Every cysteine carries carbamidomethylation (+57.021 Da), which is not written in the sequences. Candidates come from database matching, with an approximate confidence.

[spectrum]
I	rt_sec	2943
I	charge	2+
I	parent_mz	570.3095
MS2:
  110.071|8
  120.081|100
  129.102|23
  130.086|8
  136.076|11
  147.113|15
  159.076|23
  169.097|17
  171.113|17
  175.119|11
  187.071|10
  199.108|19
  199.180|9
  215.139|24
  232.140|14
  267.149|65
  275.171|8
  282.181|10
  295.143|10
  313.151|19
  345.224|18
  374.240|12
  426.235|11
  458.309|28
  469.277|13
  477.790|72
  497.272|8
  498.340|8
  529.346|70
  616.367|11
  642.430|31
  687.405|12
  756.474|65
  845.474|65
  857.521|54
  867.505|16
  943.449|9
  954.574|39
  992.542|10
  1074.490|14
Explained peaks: 120.081 is imm F | 845.474 is y8 | 267.149 is a2 | 129.102 is y1-H2O | 147.113 is y1 | 374.240 is y3 | 687.405 is y6 | 616.367 is y5 | 295.143 is b2 | 992.542 is y9 | 275.171 is y2 | 130.086 is y1-NH3
Potential peptides:
  FFGTALEVQK: 0.99
Elemental formula: C54H82N12O15 | Precursor mass error: +1.9 ppm | Matched intensity: 34% | Source protein: Ribosomal RNA small subunit methyltransferase I (rsmI, A0AA86AKF0) | Residues the ladder does not order: G3-T4, L6-E7
Further peaks fit a co-eluting peptide: DAPTNLAIIGR (2+, m/z 570.82): 175.119 is y1 | 187.071 is b2 | 232.140 is y2 | 345.224 is y3 | 458.309 is y4 | 529.346 is y5 | 642.430 is y6 | 756.474 is y7 | 857.521 is y8 | 954.574 is y9

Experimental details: The study's record names Sulfurospirillum multivorans and Sulfurospirillum cavolei NBRC 109482. Conditions of this sample: material: cells; extract: crude extract, short SDS gel cleanup. Cleaved with trypsin. The peptide ions were fragmented by HCD; the mass spectrometer was Orbitrap Fusion.